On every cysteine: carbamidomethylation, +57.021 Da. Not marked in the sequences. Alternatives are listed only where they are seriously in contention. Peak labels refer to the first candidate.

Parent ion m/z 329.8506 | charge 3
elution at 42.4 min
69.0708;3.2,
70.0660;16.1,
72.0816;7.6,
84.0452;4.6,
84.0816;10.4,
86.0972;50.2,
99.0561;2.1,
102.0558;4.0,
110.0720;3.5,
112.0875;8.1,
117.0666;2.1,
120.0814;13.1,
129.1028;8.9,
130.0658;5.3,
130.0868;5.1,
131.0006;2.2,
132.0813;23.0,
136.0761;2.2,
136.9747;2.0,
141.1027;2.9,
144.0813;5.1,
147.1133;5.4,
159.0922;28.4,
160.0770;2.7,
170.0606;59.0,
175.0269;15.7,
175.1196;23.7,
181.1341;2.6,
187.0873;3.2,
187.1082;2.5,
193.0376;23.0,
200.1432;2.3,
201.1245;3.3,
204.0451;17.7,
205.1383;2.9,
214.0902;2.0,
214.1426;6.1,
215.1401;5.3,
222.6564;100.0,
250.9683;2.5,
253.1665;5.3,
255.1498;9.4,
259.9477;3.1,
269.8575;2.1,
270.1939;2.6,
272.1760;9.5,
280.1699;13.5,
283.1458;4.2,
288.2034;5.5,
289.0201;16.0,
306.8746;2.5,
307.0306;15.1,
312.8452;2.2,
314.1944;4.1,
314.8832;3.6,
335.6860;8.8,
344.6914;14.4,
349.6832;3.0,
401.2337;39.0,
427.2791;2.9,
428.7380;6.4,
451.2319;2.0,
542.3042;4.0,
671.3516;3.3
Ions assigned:
222.66,y3^2
86.10,immonium L/I
401.23,y6^2
159.09,immonium W
175.12,y1
344.69,y5^2
280.17,y4^2
272.18,a2
335.69,y5-H2O^2
112.09,immonium R-NH3
214.14,y3-NH3^2
84.05,immonium E-H2O
314.19,y2-NH3
102.06,immonium E
542.30,y4-NH3
671.35,y5-NH3
427.28,y3-NH3
270.19,int. LR
First choice: WIEDLRR (prob. 99%)
Modifications: none
Elemental formula: C44H70N14O12
Monoisotopic mass: 986.5298 Da
Share of listed intensity explained: 49%
Backbone bonds with an ion: 5 of 6
Source protein: RAS protein activator like-3 (RASAL3, Q86YV0)
Protein positions: 284-290
Taxon: Homo sapiens
Residues whose order the peaks leave open: L5-R6

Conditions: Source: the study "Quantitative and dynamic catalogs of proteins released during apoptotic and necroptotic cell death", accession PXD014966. The sample was sourced from Homo sapiens. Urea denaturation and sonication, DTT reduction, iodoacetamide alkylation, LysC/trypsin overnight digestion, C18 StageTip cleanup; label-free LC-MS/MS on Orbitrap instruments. The sample: time: 3 h; method: label-free. Digest: trypsin. Fragmentation | HCD.